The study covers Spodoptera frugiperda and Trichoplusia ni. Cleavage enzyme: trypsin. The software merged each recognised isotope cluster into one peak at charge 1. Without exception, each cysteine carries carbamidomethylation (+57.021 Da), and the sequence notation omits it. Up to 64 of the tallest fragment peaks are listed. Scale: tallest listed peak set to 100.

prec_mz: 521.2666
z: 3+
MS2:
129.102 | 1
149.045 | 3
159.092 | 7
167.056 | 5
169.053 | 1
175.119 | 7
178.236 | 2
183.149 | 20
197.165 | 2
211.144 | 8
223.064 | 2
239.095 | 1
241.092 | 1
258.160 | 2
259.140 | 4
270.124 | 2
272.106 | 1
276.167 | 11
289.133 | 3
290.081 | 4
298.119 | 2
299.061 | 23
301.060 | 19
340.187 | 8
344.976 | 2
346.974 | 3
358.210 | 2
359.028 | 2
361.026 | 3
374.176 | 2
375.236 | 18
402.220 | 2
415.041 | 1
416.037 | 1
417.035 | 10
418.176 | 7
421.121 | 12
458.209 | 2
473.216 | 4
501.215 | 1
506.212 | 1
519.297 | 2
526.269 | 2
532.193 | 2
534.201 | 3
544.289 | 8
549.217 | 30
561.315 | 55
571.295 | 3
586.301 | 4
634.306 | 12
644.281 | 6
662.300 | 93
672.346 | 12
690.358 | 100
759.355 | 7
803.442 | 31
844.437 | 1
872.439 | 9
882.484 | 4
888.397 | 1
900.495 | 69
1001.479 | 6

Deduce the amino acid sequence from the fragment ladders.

Precursor m/z 521.2666 at 3+ works out to 1560.778 Da neutral mass.

Reading the y ions from the C-terminus, with water plus a proton (19.018) as the start:
y1 175.119: +156.101 = R
y2 276.167: +101.048 = T
y3 375.236: +99.069 = V
y4 561.315: +186.079 = W
y5 690.358: +129.043 = E
y6 803.442: +113.084 = L/I
y7 900.495: +97.053 = P
MH+ minus the last y ion: 661.29 = an unresolved gap

b ladder, starting at 1.007 for a proton, read from the N-terminus:
b2 289.133: +288.126 = a gap that may be C(+57.02) + K (this step gives no order)
b3 418.176: +129.043 = E
b4 549.217: +131.041 = M
b5 662.300: +113.083 = L/I
b6 759.355: +97.055 = P
b7 872.439: +113.084 = L/I
b8 1001.479: +129.040 = E

Reading, N- to C-terminus: (288.126 Da)EMLPLEWVTR (unresolved stretches are given as masses). Mass does not tell L from I, so L stands for either.

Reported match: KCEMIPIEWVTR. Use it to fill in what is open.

- KC[+57.0215]: calculated 288.126, observed 288.126
The peptide's calculated mass is 1560.779 Da.

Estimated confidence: 99%
What each peak is: 690.358 y5; 662.300 b5; 900.495 y7; 561.315 y4; 803.442 y6; 549.217 b4; 183.149 internal IP-CO; 375.236 y3; 672.346 y5-H2O; 421.121 internal CEM; 634.306 a5; 276.167 y2; 872.439 b7; 340.187 internal PIE; 211.144 internal IP; 544.289 y4-NH3; 159.092 imm. W; 418.176 b3; 759.355 b6; 175.119 y1; 1001.479 b8; 259.140 y2-NH3; 882.484 y7-H2O; 290.081 internal CE; 289.133 b2; 374.176 internal EMI; 358.210 y3-NH3; 526.269 internal PIEW; 532.193 b4-NH3; 272.106 b2-NH3